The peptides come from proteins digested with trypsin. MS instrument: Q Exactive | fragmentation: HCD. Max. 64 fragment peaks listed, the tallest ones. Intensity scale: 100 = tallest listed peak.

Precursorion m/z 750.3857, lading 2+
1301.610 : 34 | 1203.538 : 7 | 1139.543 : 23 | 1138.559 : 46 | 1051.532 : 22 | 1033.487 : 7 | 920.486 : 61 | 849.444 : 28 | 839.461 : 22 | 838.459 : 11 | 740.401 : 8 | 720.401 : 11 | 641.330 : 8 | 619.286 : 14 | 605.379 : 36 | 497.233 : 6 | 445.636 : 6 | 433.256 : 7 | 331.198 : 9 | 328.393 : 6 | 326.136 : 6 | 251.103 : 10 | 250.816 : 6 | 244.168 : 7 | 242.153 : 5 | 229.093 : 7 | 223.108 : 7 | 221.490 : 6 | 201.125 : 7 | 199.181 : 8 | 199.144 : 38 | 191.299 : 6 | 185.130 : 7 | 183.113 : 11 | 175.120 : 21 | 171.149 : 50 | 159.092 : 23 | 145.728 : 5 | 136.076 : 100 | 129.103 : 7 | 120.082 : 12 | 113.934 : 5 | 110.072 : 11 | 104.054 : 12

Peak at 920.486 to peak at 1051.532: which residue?
gap=131.046; residue=methionine (M); residue mass=131.040

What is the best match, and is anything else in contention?
VVYSMAEDGLLFR [99%]

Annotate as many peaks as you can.
104.054 [Imm-M]; 120.082 [Imm-F]; 136.076 [Imm-Y]; 171.149 [a2]; 175.120 [y1]; 199.144 [b2]; 223.108 [internal YS-CO]; 251.103 [internal YS]; 605.379 [y5]; 720.401 [y6]; 849.444 [y7]; 920.486 [y8]; 1051.532 [y9]; 1138.559 [y10]; 1301.610 [y11]

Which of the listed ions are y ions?
y1, y5, y6, y7, y8, y9, y10 and y11.

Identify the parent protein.
Expressed sequence AU018091 (AU018091, E9PWS4), residues 409 to 421.